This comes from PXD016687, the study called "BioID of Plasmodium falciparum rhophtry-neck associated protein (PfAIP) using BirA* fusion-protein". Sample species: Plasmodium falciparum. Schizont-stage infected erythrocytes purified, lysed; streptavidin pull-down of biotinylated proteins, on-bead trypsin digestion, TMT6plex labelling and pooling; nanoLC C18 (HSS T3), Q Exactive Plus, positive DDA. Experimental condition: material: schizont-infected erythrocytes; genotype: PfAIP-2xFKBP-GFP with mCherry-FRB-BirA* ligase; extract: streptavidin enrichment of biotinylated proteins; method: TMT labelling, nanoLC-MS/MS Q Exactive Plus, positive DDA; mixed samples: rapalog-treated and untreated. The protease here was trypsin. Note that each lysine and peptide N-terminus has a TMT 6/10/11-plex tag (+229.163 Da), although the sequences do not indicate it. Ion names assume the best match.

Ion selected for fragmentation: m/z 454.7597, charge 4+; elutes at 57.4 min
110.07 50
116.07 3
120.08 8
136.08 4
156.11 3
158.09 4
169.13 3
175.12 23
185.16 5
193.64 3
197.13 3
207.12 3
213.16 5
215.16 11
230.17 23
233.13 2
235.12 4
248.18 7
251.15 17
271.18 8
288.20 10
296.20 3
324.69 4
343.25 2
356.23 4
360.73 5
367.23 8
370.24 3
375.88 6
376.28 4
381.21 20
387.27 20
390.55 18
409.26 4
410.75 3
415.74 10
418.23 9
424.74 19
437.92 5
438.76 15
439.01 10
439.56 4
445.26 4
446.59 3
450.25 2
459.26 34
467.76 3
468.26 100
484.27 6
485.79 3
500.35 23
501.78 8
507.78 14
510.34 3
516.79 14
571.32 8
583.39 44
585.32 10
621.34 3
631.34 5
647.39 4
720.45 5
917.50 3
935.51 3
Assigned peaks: y1 +R (175.12) | y2 +I (288.20) | y3 +V (387.27) | y4 +I (500.35) | y5 +M(ox) (647.39) | b1²⁺ +R (193.64) | b2²⁺ +D (251.15) | b3²⁺ +F (324.69) | b5²⁺ +IS (424.74) | b6 +S (935.51) | b6²⁺ (468.26) | b7²⁺ +P (516.79) | b8²⁺ +H (585.32) | b8³⁺ (390.55) | b9³⁺ +M(ox) (439.56) | y1-NH3 (158.09) | y2-NH3 (271.18) | y3-NH3 (370.24) | y5-CH4SO (583.39) | y6-CH4SO (720.45) | b2-NH3 (484.27) | b3-NH3 (631.34) | b5-H2O²⁺ (415.74) | b6-H2O (917.50) | b6-H2O²⁺ (459.26) | b7-H2O²⁺ (507.78) | prec-CH4SO⁴⁺ (438.76) | prec-H2O⁴⁺ (450.25) | internal IV-CO (185.16) | internal PH-CO (207.12) | internal IV (213.16) | internal PH (235.12) | immonium H (110.07) | immonium F (120.08) | tag ion (230.17) | prec-CH4SO⁴⁺ 13C (439.01)
Sequences that fit:
1. RDFISSPHM(ox)IVIR - high
PTMs: oxidation on M9
Molecular formula: C78[13C]4H135N22[15N]O21S
Matched intensity: 79%
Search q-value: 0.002
Protein match: protein-synthesizing GTPase (PF3D7_1410600, Q8ILY9)
Position in protein: 242-254
Precursor neutral mass: 1815.010 Da